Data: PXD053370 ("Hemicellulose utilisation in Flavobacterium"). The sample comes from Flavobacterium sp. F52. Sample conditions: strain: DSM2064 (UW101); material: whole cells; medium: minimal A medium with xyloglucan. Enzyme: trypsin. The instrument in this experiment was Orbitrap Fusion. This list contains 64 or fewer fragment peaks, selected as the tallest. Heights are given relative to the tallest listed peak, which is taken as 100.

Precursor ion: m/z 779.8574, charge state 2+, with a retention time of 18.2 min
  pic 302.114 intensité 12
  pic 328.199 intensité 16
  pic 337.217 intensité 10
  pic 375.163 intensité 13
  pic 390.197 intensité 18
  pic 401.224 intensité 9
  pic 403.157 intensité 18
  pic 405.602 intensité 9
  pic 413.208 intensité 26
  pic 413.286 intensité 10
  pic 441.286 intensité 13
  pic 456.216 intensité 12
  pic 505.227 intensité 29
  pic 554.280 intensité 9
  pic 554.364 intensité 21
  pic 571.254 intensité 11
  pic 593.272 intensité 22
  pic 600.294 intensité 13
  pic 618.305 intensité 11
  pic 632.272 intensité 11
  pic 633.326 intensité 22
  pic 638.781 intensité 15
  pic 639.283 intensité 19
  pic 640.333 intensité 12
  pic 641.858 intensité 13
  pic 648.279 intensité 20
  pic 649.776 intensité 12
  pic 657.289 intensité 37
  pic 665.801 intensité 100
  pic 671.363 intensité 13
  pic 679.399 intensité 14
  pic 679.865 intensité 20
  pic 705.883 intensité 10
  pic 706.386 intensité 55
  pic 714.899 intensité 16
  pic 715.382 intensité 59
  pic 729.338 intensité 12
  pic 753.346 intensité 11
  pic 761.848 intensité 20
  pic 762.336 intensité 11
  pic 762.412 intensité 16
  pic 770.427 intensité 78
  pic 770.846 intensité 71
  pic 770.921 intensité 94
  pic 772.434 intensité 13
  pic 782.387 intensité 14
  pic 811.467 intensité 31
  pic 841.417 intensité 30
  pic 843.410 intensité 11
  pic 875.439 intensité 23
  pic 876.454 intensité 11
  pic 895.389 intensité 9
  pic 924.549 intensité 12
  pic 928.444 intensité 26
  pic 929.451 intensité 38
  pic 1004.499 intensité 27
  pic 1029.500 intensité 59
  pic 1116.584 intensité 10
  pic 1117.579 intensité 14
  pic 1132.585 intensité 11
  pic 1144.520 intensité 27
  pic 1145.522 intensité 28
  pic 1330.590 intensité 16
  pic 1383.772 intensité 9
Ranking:
1. EVWDTSSNNLHEK | firm
Elemental formula: C66H99N19O25 | Precursor mass error: -3.7 ppm | Bond coverage: 7 of 12 | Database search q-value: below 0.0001 | Precursor neutral mass: 1557.700 Da | Order taken from the database: E1-V2, S7-N8, N9-L10, H11-K13
Peak identities: 403.157 is int WDT; 413.208 is y3; 456.216 is y8-NH3++; 640.333 is y5; 657.289 is y11-NH3++; 665.801 is y11++; 770.846 is prec-H2O++; 841.417 is y7; 928.444 is y8; 1029.500 is y9; 1144.520 is y10; 1145.522 is y10 isotope; 1330.590 is y11
Apparently also in the isolation window: KAQILQEIKDNEK (2+), giving 328.199 is b3; 390.197 is y3; 554.364 is b5; 811.467 is b7; 875.439 is y7; 924.549 is b8; 1116.584 is y9